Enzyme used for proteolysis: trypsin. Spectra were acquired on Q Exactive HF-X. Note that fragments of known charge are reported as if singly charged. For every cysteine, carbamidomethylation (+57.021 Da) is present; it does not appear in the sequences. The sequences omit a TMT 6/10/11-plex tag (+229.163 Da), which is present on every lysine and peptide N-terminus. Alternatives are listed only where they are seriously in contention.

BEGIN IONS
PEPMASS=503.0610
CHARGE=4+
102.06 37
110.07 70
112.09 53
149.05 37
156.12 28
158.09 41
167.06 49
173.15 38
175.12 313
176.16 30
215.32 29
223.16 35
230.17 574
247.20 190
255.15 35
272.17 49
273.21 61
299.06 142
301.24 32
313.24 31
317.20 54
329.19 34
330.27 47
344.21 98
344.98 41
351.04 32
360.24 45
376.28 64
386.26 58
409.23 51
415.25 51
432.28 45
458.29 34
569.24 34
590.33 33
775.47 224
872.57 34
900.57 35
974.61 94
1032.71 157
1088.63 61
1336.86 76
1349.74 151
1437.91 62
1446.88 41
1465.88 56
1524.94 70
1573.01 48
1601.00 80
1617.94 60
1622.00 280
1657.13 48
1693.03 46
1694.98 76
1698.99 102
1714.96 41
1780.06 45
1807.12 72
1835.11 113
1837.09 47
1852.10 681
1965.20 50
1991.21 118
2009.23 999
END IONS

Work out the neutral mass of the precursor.
It comes to 2008.215 Da, via (m/z − 1.00728) × 4.

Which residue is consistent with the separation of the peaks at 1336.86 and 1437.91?
A residue mass of 101.05, that of threonine (T), matches the observed gap of 101.05.

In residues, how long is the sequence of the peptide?
The peptide is 13 residues long.

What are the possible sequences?
#1 SAPSTGGVKKPHR (prob. 0.98)

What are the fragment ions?
175.12 → y1
409.23 → y3
1336.86 → y8
1437.91 → y9
1524.94 → y10
1622.00 → y11
1693.03 → y12
317.20 → b1
1601.00 → b10
1835.11 → b12
158.09 → y1-NH3
360.24 → a2
1573.01 → a10
1807.12 → a12
2009.23 → precursor
110.07 → Imm-H
112.09 → Imm-R-NH3
230.17 → intact tag